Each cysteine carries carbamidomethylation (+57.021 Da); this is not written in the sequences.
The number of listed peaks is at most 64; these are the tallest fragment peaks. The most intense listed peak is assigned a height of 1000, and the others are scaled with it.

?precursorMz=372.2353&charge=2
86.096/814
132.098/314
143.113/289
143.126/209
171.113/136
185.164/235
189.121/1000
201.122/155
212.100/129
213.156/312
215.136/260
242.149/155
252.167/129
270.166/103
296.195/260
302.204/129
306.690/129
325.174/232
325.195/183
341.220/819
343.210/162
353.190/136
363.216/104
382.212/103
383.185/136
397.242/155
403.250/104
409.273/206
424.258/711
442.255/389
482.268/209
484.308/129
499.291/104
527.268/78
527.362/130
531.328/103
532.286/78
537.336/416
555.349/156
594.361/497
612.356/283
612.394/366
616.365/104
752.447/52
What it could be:
- VLQTIGI - strong, 90%
- VLQTLGL - very weak, 5%
The I/L forms fit the peaks equally well.
Modifications: none
Precursor error: -3.8 ppm
Explained intensity: 62%
Precursor neutral mass: 742.456 Da
Order not shown by the fragments: V1-L2
Marked peaks for the leading candidate: {"86.096": "Imm-L/I", "132.098": "y1", "171.113": "y2-H2O", "185.164": "a2", "189.121": "y2", "213.156": "b2", "215.136": "TI internal", "242.149": "LQ internal", "302.204": "y3", "341.220": "b3", "403.250": "y4", "424.258": "b4-H2O", "442.255": "b4", "537.336": "b5-H2O", "555.349": "b5", "594.361": "b6-H2O", "612.356": "b6"}

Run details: The sample was taken from Homo sapiens. Protease: trypsin. Which instrument? TripleTOF 5600.